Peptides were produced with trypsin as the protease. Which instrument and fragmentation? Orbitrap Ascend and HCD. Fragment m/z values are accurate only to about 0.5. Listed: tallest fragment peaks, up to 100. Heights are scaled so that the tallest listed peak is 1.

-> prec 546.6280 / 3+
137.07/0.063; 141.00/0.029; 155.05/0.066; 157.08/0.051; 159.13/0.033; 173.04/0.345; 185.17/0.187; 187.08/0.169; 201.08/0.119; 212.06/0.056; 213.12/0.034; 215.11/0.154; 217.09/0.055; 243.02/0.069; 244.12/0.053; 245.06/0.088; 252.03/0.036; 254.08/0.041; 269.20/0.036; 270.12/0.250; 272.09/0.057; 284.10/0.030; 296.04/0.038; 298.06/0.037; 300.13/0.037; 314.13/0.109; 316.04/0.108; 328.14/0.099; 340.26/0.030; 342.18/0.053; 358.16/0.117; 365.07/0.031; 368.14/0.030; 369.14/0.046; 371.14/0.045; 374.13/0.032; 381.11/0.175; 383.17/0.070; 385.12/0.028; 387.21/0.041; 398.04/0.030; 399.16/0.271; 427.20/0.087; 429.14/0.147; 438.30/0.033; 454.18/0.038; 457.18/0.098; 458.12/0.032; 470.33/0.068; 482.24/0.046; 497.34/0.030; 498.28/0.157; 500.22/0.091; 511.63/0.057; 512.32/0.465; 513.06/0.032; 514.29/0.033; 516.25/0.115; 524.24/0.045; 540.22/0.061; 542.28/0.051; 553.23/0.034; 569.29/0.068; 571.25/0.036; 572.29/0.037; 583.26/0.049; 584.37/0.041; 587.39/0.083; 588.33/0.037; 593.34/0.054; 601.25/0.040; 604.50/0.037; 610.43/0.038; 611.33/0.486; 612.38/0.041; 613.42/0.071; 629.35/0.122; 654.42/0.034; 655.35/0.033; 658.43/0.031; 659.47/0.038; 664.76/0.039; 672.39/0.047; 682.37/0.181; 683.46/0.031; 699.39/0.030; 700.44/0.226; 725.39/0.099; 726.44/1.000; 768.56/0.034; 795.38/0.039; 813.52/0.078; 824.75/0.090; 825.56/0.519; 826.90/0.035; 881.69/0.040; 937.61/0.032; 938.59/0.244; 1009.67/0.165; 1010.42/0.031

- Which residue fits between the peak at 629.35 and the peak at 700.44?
  Gap of 71.09 observed, consistent with residue mass 71.04 for alanine (A).

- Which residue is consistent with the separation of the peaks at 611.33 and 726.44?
  The separation is 115.11, consistent with aspartate (D) at residue mass 115.03.

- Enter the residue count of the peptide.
  Length: 15 residues.

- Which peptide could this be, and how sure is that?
  SLADELALVDVLEDK(+8) (prob. 0.98)

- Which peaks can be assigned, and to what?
  270.12 = y2 +DK(+8), 399.16 = y3 +E, 512.32 = y4 +L, 611.33 = y5 +V, 726.44 = y6 +D, 825.56 = y7 +V, 938.59 = y8 +L, 1009.67 = y9 +A, 201.08 = b2 +SL, 387.21 = b4 +AD, 516.25 = b5 +E, 629.35 = b6 +L, 700.44 = b7 +A, 813.52 = b8 +L, 457.18 = b9^2+ +V, 498.28 = b5-H2O, 682.37 = b7-H2O, 173.04 = a2, 612.38 = y5 isotope, 683.46 = b7-H2O isotope

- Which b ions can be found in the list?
  b2, b4, b5, b6, b7, b8 and b9.

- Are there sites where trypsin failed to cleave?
  No missed sites.